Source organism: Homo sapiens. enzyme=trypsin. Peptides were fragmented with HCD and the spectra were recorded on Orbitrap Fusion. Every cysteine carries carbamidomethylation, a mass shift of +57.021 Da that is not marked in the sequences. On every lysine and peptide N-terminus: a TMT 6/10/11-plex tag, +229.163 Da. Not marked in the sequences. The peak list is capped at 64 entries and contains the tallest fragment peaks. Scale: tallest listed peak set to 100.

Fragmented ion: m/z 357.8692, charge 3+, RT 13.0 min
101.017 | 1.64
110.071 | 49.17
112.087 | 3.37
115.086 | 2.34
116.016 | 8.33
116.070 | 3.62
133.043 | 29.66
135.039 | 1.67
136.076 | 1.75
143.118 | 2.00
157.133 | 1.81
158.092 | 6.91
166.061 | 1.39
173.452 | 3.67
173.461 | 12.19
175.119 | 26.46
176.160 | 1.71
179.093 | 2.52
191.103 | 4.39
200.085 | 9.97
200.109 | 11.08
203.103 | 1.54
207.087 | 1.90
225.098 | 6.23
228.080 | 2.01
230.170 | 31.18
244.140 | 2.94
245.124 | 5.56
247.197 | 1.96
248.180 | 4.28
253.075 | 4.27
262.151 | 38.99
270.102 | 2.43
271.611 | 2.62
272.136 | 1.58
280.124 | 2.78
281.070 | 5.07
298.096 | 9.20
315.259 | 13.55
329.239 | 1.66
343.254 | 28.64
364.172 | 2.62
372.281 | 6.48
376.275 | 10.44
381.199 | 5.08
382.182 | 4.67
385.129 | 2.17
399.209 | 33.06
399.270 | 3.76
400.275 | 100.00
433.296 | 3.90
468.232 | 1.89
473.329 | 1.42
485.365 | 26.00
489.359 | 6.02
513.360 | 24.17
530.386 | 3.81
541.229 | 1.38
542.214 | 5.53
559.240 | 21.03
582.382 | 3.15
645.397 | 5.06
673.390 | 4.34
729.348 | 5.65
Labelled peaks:
  175.119 y(1) +R
  262.151 y(2) +S
  399.209 y(3) +H
  200.109 y(3)^2
  559.240 y(4) +C
  280.124 y(4)^2
  729.348 y(6) +GL
  343.254 b(1) +L
  400.275 b(2) +G
  513.360 b(3) +L
  673.390 b(4) +C
  158.092 y(1)-NH3
  244.140 y(2)-H2O
  245.124 y(2)-NH3
  381.199 y(3)-H2O
  382.182 y(3)-NH3
  191.103 y(3)-H2O^2
  541.229 y(4)-H2O
  542.214 y(4)-NH3
  271.611 y(4)-NH3^2
  315.259 a(1)
  372.281 a(2)
  485.365 a(3)
  645.397 a(4)
  207.087 int HS-H2O
  225.098 int HS
  270.102 int CH-CO
  298.096 int CH
  385.129 int CHS
  110.071 imm H
  112.087 imm R-NH3
  133.043 imm C(cam)
  230.170 intact tag
Proposed peptides: {"LGLCHSR": "confident"}
PTMs: only the fixed ones
Molecular formula: C42[13C]4H79N14[15N]O12S
Precursor error: -0.0 ppm
Matched intensity: 82%
From protein: Spermatogenesis-associated protein 3 (SPATA3, Q8NHX4)
Protein positions: 126-132
Observed mass: 1070.586 Da
Stretches of unproven order: none